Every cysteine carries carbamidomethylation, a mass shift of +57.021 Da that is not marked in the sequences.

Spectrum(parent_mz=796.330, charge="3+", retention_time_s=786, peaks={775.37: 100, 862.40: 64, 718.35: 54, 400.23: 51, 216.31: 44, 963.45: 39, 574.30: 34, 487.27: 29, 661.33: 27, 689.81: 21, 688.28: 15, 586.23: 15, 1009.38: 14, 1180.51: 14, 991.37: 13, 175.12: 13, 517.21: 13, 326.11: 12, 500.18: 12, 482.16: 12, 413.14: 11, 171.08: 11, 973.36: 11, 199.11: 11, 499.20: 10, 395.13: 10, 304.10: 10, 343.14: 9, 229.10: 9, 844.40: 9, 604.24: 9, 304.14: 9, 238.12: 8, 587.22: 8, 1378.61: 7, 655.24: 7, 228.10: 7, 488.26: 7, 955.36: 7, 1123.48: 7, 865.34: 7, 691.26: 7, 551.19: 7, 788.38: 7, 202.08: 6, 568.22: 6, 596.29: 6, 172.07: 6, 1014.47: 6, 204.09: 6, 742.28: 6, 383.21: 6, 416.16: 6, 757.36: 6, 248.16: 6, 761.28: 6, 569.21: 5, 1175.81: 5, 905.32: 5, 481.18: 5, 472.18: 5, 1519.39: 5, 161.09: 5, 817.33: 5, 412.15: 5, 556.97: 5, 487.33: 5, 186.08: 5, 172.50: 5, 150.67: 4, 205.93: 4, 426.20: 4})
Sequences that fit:
* GGGGNSSSSSSGSPTGCTSGGSSSPGAR - 99%
Chemical formula: C87H143N33O44S
Share of listed intensity explained: 70%
Bond coverage: 19 of 27
Protein: Aspartyl/asparaginyl beta-hydroxylase (ASPH, Q28056)
Protein positions: 9-36
Order taken from the database: G12-S13, P14-T15, P25-A27
Peak identities:
| m/z | ion |
|---|---|
| 172.07 | b3 |
| 175.12 | y1 |
| 199.11 | int PT |
| 202.08 | int NS |
| 229.10 | b4 |
| 326.11 | b5-NH3 |
| 343.14 | b5 |
| 383.21 | y4-NH3 |
| 400.23 | y4 |
| 412.15 | b6-H2O |
| 413.14 | b6-NH3 |
| 416.16 | int PTGC |
| 487.27 | y5 |
| 499.20 | b7-H2O |
| 500.18 | b7-NH3 |
| 517.21 | b7 |
| 574.30 | y6 |
| 586.23 | b8-H2O |
| 587.22 | b8-NH3 |
| 604.24 | b8 |
| 661.33 | y7 |
| 689.81 | y15++ |
| 691.26 | b9 |
| 718.35 | y8 |
| 757.36 | y9-H2O |
| 775.37 | y9 |
| 844.40 | y10-H2O |
| 862.40 | y10 |
| 865.34 | b11 |
| 905.32 | b12-NH3 |
| 963.45 | y11 |
| 991.37 | b13-H2O |
| 1009.38 | b13 |
| 1123.48 | y12 |
| 1180.51 | y13 |
| 1378.61 | y15 |

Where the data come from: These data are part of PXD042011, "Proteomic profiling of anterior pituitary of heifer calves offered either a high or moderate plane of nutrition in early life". The sample analysed here came from Bos taurus. Conditions of this sample: material: anterior pituitary; time: 21 weeks of age. Proteins were proteolysed with trypsin. Fragmentation: HCD; instrument: Q Exactive HF.